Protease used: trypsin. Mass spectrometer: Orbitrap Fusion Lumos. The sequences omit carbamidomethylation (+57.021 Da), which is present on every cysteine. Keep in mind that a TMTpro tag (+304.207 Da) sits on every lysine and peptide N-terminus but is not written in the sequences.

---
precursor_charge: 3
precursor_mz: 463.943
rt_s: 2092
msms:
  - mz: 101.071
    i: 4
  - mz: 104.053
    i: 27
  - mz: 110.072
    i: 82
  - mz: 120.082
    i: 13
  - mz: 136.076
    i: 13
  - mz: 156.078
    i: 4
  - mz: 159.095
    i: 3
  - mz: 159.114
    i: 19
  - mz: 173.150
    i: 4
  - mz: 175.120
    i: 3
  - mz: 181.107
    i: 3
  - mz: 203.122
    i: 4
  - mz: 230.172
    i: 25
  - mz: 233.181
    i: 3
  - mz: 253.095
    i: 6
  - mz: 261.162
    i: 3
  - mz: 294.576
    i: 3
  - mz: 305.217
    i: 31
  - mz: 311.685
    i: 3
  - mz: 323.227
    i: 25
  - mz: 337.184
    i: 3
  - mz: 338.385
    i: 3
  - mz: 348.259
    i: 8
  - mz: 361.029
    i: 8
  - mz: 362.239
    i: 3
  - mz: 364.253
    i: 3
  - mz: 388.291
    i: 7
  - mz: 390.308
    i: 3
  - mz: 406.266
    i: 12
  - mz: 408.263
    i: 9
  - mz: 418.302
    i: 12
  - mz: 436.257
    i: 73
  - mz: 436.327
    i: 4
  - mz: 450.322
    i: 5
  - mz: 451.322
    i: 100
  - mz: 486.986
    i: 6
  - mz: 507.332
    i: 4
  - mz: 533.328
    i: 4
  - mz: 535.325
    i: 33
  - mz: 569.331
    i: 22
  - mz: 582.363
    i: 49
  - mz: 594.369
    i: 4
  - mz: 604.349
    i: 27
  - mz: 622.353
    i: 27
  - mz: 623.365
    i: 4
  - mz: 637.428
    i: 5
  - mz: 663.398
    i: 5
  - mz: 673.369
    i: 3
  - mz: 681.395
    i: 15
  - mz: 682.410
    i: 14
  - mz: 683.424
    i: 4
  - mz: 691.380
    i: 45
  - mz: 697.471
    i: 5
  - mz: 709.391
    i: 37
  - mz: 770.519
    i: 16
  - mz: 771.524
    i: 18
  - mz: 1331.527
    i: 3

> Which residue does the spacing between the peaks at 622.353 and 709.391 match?
The peaks are 87.038 apart, matching serine (S) with residue mass 87.032.

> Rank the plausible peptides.
MVSSVMK (98%)

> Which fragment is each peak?
451.322: y1, 436.257: b1, 582.363: y2, 691.380: b4-H2O, 709.391: b4, 535.325: b2, 305.217: whole tag, 604.349: b3-H2O, 622.353: b3, 104.053: immonium M, 681.395: a4, 408.263: a1, 507.332: a2, 594.369: a3

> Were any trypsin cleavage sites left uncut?
No site was missed.

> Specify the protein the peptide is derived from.
Neuron-specific calcium-binding protein hippocalcin (Hpca, P84075), residues 131 to 137 (not unique: other genes encoding it, 2).

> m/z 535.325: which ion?
The ion b2 gives the peak at m/z 535.325; it corresponds to the first 2 residues (MV), charge 1+.

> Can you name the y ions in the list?
y1 and y2.